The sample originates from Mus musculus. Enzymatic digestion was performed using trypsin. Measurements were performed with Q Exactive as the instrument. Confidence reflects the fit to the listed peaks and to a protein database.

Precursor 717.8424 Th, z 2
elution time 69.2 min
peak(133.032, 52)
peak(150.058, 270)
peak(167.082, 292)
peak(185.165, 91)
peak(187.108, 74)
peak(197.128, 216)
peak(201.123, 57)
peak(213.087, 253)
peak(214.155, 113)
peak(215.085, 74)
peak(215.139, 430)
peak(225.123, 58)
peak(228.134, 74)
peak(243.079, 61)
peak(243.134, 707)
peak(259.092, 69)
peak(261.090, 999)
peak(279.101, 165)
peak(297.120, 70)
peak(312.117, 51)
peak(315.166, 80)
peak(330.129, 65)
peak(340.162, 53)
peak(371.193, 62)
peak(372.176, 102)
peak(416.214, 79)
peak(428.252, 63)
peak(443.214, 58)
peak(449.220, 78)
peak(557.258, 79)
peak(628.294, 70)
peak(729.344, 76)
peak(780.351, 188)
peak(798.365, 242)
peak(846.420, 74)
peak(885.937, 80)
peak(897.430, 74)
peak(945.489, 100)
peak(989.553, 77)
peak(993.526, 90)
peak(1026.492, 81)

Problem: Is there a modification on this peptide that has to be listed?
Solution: None to report.

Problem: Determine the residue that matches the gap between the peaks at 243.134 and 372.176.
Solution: The gap is 129.042, which matches glutamate (E), residue mass 129.043.

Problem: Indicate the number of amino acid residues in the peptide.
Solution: The peptide has 14 residues.

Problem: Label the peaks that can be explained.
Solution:
y1: 150.058
y2: 279.101
b2: 243.134
b3: 372.176
b4: 443.214
b6: 557.258
b7: 628.294
b8: 729.344
y2-H2O: 261.090
b2-H2O: 225.123
b9-H2O: 798.365
b10-H2O: 897.430
a2: 215.139
int(SV): 187.108
int(VQ): 228.134
int(EE): 259.092
int(EEA-H2O): 312.117
int(SVQ): 315.166
int(EEA): 330.129
int(QIE): 371.193
int(TSVQ): 416.214
int(SVQI): 428.252

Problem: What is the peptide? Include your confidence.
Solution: LEEAGGATSVQIEM
Estimated probability: 0.99

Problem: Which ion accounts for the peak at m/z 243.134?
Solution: The peak at m/z 243.134 is the ion b2, which here means the first 2 residues (LE), charge 1+.

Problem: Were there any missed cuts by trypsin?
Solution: No missed cleavages.

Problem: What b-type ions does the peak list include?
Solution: b2, b3, b4, b6, b7 and b8.